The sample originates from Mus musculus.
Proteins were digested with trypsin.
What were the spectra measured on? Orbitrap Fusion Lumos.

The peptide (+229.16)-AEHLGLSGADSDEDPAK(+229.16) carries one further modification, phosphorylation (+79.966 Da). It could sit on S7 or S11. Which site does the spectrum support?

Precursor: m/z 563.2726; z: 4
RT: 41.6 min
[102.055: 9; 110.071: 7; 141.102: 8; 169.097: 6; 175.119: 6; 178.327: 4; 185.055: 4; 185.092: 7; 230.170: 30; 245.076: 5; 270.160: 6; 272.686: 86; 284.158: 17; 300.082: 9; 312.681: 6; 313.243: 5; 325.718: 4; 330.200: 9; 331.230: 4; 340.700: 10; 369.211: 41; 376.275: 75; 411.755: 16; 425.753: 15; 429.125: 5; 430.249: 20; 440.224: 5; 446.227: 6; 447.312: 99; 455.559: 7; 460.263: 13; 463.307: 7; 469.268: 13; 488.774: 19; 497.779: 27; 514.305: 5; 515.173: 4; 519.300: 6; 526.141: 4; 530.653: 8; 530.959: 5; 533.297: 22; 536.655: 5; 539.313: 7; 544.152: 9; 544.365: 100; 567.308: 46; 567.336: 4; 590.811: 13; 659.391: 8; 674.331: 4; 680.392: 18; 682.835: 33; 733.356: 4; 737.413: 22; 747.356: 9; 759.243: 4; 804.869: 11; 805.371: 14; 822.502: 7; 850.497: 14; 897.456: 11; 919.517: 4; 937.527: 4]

The site that agrees with b7(2+) at 469.268, b8(2+) at 497.779 and b9(2+) at 533.297 is S11 and not S7. The site turns out to be S11: (+229.16)-AEHLGLSGADS(+79.97)DEDPAK(+229.16).

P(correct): 99%
Interpreted peaks:
102.055  imm. E
110.071  imm. H
141.102  internal PA-28
169.097  internal PA
230.170  whole tag
245.076  internal DE
272.686  y3(2+)
284.158  b3(2+)
330.200  y4(2+)
340.700  b4(2+)
369.211  b5(2+)
376.275  y1
425.753  b6(2+)
430.249  b2
447.312  y2
460.263  b7-18(2+)
469.268  b7(2+)
488.774  b8-18(2+)
497.779  b8(2+)
533.297  b9(2+)
539.313  a3
544.365  y3
567.308  b3
590.811  b10(2+)
659.391  y4
680.392  b4
682.835  b12-98(2+)
737.413  b5
747.356  b13-98(2+)
804.869  b14-98(2+)
805.371  b14-98(2+) iso1
822.502  a6
850.497  b6
919.517  b7-18
937.527  b7